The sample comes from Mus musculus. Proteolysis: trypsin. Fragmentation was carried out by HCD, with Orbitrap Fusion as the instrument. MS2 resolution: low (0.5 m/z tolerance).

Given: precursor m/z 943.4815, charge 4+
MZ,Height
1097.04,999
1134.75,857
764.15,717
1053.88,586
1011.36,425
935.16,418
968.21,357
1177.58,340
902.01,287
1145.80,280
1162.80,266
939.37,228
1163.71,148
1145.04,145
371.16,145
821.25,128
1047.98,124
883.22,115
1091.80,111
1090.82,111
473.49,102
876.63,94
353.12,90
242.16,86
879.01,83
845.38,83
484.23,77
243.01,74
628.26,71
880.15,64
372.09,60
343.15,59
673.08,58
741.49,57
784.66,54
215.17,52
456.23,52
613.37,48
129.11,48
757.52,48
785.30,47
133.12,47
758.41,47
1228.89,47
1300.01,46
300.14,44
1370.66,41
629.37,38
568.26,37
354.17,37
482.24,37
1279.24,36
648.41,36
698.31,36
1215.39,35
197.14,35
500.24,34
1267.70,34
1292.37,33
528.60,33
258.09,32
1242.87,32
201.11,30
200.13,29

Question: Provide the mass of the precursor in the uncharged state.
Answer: Using (m/z − 1.00728) × 4, the mass is 3769.897 Da.

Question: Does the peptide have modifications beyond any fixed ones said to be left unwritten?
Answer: No.

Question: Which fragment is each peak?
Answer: 1097.04 y19++, 764.15 y20+++, 1053.88 y28+++, 935.16 y25+++, 968.21 y26+++, 1177.58 y31+++, 902.01 y24+++, 939.37 parent-H2O++++, 1145.04 y20++, 371.16 b4, 883.22 y23+++, 1090.82 y29-H2O+++, 473.49 y9++, 876.63 y16++, 353.12 b4-H2O, 242.16 b3, 845.38 y22+++, 484.23 b5, 343.15 a4, 741.49 b7, 613.37 b6, 648.41 y6

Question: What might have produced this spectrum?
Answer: AGLELEQEVVGLEDPRHFAREEAIHPSLGEESVK
Reliability: near certain

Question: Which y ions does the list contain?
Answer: y6, y9, y16, y19, y20, y22, y23, y24, y25, y26, y28 and y31.

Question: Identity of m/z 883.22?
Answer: The peak at m/z 883.22 belongs to y23+++, i.e. the last 23 residues (LEDPRHFAREEAIHPSLGEESVK), charge 3+.

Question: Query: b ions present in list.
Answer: b3, b4, b5, b6 and b7.

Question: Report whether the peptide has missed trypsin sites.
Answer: n = 2; after R16 and R20.